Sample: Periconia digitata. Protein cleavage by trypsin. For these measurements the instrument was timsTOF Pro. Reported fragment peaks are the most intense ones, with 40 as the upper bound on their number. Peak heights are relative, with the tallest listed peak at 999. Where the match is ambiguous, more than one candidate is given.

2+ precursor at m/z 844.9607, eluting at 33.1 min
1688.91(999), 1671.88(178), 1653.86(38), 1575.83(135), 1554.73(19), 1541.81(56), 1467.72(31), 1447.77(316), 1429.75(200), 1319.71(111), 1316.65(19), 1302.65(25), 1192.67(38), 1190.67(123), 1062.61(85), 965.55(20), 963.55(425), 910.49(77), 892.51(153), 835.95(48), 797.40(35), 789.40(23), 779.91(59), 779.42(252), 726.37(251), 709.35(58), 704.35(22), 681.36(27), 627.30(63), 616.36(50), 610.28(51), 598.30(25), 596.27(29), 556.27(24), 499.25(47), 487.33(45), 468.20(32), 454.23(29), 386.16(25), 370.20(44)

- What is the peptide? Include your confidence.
  LQQEQVALYENLIK (confidence 99%)

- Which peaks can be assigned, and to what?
  370.20: b3
487.33: y4
499.25: b4
610.28: b5-NH3
616.36: y5
627.30: b5
709.35: b6-NH3
726.37: b6
779.42: y6
779.91: y13-NH3^2
797.40: b7
835.95: p-H2O^2
892.51: y7
910.49: b8
963.55: y8
1062.61: y9
1190.67: y10
1316.65: b11
1319.71: y11
1429.75: y12-H2O
1447.77: y12
1575.83: y13
1688.91: p

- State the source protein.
  Importin N-terminal domain-containing protein (PDIGIT_LOCUS13461, A0A9W4USR1), residues 991 to 1004.

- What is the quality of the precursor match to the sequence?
  Compared with the calculated m/z (844.9645), the error amounts to -4.5 ppm.

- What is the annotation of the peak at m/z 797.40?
  m/z 797.40 is assigned as b7, that is, the first 7 residues (LQQEQVA), charge 1+.